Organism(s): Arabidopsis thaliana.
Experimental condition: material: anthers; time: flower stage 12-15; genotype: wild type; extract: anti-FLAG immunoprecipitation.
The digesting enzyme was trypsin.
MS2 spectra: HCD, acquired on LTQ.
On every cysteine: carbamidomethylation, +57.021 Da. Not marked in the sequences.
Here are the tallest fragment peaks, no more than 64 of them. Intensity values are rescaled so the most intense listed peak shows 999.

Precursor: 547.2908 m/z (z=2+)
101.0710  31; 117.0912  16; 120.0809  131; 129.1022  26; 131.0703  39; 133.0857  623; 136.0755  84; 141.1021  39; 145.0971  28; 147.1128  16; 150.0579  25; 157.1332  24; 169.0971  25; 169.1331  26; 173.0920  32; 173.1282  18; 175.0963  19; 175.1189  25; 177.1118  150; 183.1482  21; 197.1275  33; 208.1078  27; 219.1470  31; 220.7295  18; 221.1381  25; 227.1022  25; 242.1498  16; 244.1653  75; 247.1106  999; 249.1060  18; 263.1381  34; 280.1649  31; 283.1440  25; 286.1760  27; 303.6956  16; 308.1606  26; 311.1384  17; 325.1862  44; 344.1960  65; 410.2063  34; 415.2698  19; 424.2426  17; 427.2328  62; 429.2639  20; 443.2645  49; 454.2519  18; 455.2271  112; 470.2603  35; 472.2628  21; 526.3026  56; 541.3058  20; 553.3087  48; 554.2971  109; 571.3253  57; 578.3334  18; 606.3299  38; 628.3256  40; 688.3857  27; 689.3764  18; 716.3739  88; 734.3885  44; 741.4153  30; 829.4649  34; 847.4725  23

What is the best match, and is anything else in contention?
QPVFVYIPM 0.99

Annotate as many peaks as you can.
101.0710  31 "a1+"; 117.0912  16 "none"; 120.0809  131 "imm. F"; 129.1022  26 "none"; 131.0703  39 "none"; 133.0857  623 "none"; 136.0755  84 "imm. Y"; 141.1021  39 "none"; 145.0971  28 "none"; 147.1128  16 "none"; 150.0579  25 "y1+"; 157.1332  24 "none"; 169.0971  25 "none"; 169.1331  26 "int(PV-CO)"; 173.0920  32 "none"; 173.1282  18 "none"; 175.0963  19 "none"; 175.1189  25 "none"; 177.1118  150 "none"; 183.1482  21 "none"; 197.1275  33 "int(PV)"; 208.1078  27 "b2-H2O+"; 219.1470  31 "none"; 220.7295  18 "none"; 221.1381  25 "none"; 227.1022  25 "none"; 242.1498  16 "none"; 244.1653  75 "none"; 247.1106  999 "y2+"; 249.1060  18 "none"; 263.1381  34 "int(VY)"; 280.1649  31 "none"; 283.1440  25 "none"; 286.1760  27 "none"; 303.6956  16 "none"; 308.1606  26 "b3-NH3+"; 311.1384  17 "none"; 325.1862  44 "b3+"; 344.1960  65 "int(PVF)"; 410.2063  34 "int(FVY)"; 415.2698  19 "none"; 424.2426  17 "none"; 427.2328  62 "none"; 429.2639  20 "none"; 443.2645  49 "int(PVFV)"; 454.2519  18 "b4-H2O+"; 455.2271  112 "b4-NH3+"; 470.2603  35 "none"; 472.2628  21 "b4+"; 526.3026  56 "none"; 541.3058  20 "none"; 553.3087  48 "b5-H2O+"; 554.2971  109 "b5-NH3+"; 571.3253  57 "b5+"; 578.3334  18 "none"; 606.3299  38 "int(PVFVY)"; 628.3256  40 "none"; 688.3857  27 "none"; 689.3764  18 "none"; 716.3739  88 "b6-H2O+"; 734.3885  44 "b6+"; 741.4153  30 "none"; 829.4649  34 "b7-H2O+"; 847.4725  23 "b7+"